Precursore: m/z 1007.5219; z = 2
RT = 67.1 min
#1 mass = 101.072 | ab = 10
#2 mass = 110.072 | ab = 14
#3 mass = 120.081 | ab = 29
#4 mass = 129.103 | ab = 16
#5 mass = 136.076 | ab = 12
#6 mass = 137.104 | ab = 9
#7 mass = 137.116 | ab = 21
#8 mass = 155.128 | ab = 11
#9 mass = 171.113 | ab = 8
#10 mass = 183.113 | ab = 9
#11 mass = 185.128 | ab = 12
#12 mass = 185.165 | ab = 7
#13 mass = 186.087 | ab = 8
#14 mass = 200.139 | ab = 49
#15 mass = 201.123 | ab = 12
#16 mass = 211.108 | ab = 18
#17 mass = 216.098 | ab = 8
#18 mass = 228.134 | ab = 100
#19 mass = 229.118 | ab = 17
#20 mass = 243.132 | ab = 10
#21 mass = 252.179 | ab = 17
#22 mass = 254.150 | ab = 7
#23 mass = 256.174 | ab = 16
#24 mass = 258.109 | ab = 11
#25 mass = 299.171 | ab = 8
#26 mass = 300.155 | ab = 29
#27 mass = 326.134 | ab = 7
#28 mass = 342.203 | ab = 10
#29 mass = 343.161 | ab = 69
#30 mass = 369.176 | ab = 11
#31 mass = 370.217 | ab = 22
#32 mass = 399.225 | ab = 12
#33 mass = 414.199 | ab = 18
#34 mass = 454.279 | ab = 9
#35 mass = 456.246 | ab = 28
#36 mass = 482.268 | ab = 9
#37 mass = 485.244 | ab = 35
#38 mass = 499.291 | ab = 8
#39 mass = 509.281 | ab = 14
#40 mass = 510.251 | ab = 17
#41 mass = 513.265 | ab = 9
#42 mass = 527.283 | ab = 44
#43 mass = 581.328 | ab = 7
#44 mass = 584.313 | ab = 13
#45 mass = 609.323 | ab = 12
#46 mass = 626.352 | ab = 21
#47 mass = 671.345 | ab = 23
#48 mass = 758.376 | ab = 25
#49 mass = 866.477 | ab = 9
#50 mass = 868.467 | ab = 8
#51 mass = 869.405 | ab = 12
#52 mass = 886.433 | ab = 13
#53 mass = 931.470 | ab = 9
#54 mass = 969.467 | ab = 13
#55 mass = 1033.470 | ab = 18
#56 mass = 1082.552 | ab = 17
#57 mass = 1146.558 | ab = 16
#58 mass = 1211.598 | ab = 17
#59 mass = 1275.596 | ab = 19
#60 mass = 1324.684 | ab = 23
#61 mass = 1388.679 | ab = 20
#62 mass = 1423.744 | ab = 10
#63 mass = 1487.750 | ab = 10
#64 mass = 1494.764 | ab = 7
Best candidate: NLDLAVLELM[Oxidation]QSSVDNTK[Label:13C(6)15N(2)]
Reliability: high, 90%
PTMs: oxidation on M10 and a heavy SILAC label on K18
Molecular formula: C78[13C]6H144N20[15N]2O32S
Mass error: +5.6 ppm
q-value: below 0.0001
Protein match: DNA-dependent protein kinase catalytic subunit (PRKDC, P78527)
Taxon: Homo sapiens
Order taken from the database: N1-L2
Fragment assignments:
101.072 → imm(Q)
137.116 → y1-H2O
155.128 → y1
171.113 → int. AV
185.128 → int. LA
200.139 → a2
201.123 → int. LD-CO
211.108 → b2-NH3
216.098 → int. QS
228.134 → b2
229.118 → int. LD
243.132 → int. LE
256.174 → y2
300.155 → int. DLA
326.134 → b3-NH3
342.203 → int. LDL
343.161 → b3
370.217 → y3
399.225 → int. DLAV
456.246 → b4
485.244 → y4
510.251 → b5-NH3
527.283 → b5
584.313 → y5
609.323 → b6-NH3
626.352 → b6
671.345 → y6
758.376 → y7
869.405 → y8-NH3
886.433 → y8
969.467 → y9-CH4SO
1033.470 → y9
1082.552 → y10-CH4SO
1146.558 → y10
1211.598 → y11-CH4SO
1275.596 → y11
1324.684 → y12-CH4SO
1388.679 → y12
1423.744 → y13-CH4SO
1487.750 → y13

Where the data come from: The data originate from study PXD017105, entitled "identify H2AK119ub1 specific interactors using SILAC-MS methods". The sample derives from Homo sapiens. Experimental condition: strain: HEK293T; material: nuclear extract pull-down; extract: mononucleosome pull-down, in-gel digest; bait: H2AK119ub1 mononucleosome and unmodified H2A mononucleosome mixed. Proteolysis: trypsin. Fragmentation: HCD; instrument: Q Exactive.